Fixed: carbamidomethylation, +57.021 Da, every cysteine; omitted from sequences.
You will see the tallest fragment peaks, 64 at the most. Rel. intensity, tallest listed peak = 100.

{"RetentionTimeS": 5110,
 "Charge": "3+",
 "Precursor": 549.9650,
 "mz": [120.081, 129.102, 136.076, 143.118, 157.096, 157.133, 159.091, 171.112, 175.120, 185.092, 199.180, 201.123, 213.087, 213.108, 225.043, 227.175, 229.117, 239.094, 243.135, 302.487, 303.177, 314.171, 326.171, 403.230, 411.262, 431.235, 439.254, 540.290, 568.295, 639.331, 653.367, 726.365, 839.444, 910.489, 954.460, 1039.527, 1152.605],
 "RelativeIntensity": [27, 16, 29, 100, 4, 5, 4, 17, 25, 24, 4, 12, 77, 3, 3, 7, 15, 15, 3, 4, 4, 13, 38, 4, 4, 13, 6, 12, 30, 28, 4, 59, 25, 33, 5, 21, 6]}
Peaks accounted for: y1 +R at 175.120; y2 +Q at 303.177; y3 +Q at 431.235; y4 +H at 568.295; y5 +A at 639.331; y6 +S at 726.365; y7 +I at 839.444; y8 +A at 910.489; y9 +E at 1039.527; y10 +L at 1152.605; b2 +GI at 171.112; a2 at 143.118; internal-PD-CO at 185.092; internal-LL-CO at 199.180; internal-IS at 201.123; internal-PD at 213.087; internal-LL at 227.175; internal-DL at 229.117; internal-LE at 243.135; internal-LEA at 314.171; internal-IPD at 326.171; internal-IPDL at 439.254
Rank 1: GIPDLLEAISAHQQR - 0.99
Modified residues: none | Calculated monoisotopic mass: 1646.8740 Da | Bonds covered: 11 of 14 | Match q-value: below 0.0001 | Measured neutral mass: 1646.873 Da | Order not fixed by the main ion series: G1-I2, P3-L5

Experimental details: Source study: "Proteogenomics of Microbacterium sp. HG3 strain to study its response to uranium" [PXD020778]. The specimen is from Microbacterium sp. Recorded for this sample: strain: HG3. The protease here was trypsin. MS instrument: Q Exactive HF.